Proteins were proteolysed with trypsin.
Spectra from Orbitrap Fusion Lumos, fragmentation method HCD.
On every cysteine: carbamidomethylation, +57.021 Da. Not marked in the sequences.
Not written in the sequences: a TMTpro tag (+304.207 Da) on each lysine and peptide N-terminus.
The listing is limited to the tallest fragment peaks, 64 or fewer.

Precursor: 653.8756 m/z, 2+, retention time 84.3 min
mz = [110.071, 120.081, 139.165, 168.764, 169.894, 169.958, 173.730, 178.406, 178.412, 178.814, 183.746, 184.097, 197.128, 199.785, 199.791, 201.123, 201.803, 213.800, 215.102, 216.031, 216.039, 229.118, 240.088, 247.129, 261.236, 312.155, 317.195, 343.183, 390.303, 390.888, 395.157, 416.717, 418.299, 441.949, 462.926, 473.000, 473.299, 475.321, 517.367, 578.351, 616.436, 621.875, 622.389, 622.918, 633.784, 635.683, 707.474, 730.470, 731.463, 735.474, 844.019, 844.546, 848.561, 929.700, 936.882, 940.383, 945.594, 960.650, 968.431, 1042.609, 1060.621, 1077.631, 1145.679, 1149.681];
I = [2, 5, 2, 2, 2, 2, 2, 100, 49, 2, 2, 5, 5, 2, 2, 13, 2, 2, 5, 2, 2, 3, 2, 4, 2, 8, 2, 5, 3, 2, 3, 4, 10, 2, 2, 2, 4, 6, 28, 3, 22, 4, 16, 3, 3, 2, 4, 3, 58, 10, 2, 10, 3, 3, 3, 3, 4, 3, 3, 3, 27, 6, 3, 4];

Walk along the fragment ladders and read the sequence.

Precursor neutral mass is 1305.737 Da (m/z 653.8756, charge state 2+).

The b ladder begins at 1.007 (a proton) and is read from the N-terminus:
b1 418.299: +417.292 = L/I with the terminal +304.21
b2 517.367: +99.068 = V
b3 616.436: +99.069 = V
b4 731.463: +115.027 = D
b5 844.546: +113.083 = L/I
b6 945.594: +101.048 = T
b7 1060.621: +115.027 = D
The gap from the last b ion to the whole peptide (MH+, less water) is 228.11, which corresponds to a gap, perhaps D + L/I, or E + V, or M + P

Reading, N- to C-terminus: LVVDLTD[228.11] (unresolved stretches are given as masses). L is written for L/I.

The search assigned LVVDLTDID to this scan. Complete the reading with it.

ID weighs 228.111, for the gap of 228.11.
The peptide's calculated mass is 1305.735 Da.

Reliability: 99%
Identified fragments: 247.129 (y2 +ID) | 418.299 (b1 +L) | 517.367 (b2 +V) | 616.436 (b3 +V) | 731.463 (b4 +D) | 844.546 (b5 +L) | 945.594 (b6 +T) | 1060.621 (b7 +D) | 229.118 (y2-H2O) | 1042.609 (b7-H2O) | 390.303 (a1)